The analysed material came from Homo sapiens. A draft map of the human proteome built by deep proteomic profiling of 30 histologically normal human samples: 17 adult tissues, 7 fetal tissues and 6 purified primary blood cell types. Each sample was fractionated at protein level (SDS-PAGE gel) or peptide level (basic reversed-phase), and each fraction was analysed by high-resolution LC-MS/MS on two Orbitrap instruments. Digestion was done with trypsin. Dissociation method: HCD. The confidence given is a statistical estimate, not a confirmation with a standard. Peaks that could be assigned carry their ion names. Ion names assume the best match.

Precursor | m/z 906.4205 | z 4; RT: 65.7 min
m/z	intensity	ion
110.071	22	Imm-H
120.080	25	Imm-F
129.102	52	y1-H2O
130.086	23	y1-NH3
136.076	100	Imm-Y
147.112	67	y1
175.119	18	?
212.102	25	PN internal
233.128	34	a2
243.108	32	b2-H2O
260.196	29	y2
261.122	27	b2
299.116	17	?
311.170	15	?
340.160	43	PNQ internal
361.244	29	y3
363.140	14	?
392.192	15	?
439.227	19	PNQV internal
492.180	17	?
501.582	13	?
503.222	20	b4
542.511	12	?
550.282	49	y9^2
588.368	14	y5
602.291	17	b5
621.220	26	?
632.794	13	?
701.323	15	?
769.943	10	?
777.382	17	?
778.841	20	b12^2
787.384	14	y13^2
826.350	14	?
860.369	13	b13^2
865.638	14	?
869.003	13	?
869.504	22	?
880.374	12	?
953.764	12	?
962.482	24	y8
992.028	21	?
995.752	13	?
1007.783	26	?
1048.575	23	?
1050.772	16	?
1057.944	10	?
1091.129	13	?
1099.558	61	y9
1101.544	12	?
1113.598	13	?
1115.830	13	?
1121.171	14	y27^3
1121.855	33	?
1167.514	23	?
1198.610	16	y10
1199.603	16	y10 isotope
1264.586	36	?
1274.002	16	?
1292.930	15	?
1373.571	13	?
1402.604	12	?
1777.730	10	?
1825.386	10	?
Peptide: YPNQVYYRPMDEYSNQNNFVHDC(+57.02)VNITIK picked at isotope +1, 90%
Protein: Major prion protein (PRNP, P04156)
Observed mass: 3621.653 Da (M+1 peak)
Residues whose order the peaks leave open: Y1-P2, N3-Q4, Y6-E12, S14-Q16, N17-F19, D22-V24, N25-I26